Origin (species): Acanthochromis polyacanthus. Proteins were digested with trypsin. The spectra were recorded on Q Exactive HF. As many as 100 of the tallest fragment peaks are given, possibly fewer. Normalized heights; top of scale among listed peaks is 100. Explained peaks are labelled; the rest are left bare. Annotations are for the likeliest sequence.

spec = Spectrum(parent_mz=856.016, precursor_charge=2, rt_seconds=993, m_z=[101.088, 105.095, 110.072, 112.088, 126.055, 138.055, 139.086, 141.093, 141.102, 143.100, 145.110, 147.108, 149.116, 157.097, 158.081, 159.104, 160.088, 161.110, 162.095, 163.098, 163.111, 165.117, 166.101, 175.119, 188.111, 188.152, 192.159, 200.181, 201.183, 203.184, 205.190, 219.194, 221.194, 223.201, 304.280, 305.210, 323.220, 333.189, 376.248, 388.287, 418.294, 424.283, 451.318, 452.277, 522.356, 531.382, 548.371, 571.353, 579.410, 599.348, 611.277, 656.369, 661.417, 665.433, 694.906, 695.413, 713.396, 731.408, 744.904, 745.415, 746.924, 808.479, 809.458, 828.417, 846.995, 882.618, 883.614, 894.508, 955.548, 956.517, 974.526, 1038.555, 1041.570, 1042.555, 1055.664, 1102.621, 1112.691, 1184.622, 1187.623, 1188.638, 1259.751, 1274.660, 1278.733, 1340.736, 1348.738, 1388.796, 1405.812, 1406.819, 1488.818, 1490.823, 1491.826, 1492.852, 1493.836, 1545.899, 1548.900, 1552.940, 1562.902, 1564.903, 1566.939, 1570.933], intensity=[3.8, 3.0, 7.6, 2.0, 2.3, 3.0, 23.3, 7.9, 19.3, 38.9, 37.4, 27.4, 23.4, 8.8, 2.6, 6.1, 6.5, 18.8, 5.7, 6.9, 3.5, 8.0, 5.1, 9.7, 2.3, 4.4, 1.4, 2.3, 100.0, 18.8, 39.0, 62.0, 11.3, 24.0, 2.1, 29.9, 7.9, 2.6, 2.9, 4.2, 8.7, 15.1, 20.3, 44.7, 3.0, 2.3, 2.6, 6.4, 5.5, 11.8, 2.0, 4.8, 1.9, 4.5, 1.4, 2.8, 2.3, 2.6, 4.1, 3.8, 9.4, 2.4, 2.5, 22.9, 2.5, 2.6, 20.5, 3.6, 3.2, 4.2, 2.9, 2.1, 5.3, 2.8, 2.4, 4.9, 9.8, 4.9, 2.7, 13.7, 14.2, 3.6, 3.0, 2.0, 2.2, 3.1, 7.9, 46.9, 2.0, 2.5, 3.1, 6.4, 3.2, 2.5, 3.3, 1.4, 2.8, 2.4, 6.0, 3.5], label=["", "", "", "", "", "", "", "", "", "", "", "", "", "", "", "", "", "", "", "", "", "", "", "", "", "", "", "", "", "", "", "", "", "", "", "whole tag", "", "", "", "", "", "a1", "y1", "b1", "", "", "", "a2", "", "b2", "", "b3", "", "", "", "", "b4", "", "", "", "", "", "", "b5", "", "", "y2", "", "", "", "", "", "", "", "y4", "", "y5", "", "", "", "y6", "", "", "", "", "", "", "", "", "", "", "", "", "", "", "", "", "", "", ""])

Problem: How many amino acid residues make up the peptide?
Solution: The peptide is 7 residues long.

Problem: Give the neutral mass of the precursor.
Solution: Mass (neutral) 1710.017 Da, computed as (m/z − 1.00728) × 2.

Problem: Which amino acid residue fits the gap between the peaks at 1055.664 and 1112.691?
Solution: Measured gap 57.027 versus residue mass 57.021: a match to glycine (G).

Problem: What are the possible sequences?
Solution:
1) (itraq8)-FFGGDK(itraq8)K(itraq8) (prob. 99%)

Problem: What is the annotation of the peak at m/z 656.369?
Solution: At m/z 656.369 the ion is b3, which denotes the first 3 residues (FFG), charge 1+.